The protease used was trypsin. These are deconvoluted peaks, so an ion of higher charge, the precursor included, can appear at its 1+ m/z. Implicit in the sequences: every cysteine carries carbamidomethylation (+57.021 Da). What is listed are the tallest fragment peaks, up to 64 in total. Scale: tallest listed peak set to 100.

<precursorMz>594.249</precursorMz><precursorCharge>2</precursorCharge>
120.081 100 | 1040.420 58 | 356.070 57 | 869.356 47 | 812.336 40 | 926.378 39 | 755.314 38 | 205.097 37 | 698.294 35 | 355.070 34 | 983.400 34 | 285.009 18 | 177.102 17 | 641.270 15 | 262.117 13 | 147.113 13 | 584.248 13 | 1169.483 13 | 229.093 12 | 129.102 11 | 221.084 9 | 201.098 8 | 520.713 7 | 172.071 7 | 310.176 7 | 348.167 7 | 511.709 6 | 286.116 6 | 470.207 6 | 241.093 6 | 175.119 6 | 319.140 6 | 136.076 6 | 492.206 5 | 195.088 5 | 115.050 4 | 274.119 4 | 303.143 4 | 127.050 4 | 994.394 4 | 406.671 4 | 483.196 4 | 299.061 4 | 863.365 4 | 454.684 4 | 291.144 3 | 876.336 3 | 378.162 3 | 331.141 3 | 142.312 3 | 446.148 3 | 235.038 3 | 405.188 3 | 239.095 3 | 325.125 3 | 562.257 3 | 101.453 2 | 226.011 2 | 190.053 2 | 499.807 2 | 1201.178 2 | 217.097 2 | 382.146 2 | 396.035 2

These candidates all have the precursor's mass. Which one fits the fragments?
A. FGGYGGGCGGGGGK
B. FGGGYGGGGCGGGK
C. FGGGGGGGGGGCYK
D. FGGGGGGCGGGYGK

Answer: C (FGGGGGGGGGGCYK).

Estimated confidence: 0.99
Peaks accounted for:
int. GG: 115.050
imm F: 120.081
y1-H2O+: 129.102
imm Y: 136.076
y1+: 147.113
int. GGG: 172.071
a2+: 177.102
b2+: 205.097
int. GGGG: 229.093
b3+: 262.117
a4+: 291.144
y2+: 310.176
b4+: 319.140
y8++: 378.162
y9++: 406.671
y3+: 470.207
y12++: 492.206
y13++: 520.713
y5+: 584.248
y6+: 641.270
y7+: 698.294
y8+: 755.314
y9+: 812.336
y10+: 869.356
y11+: 926.378
y12+: 983.400
y13+: 1040.420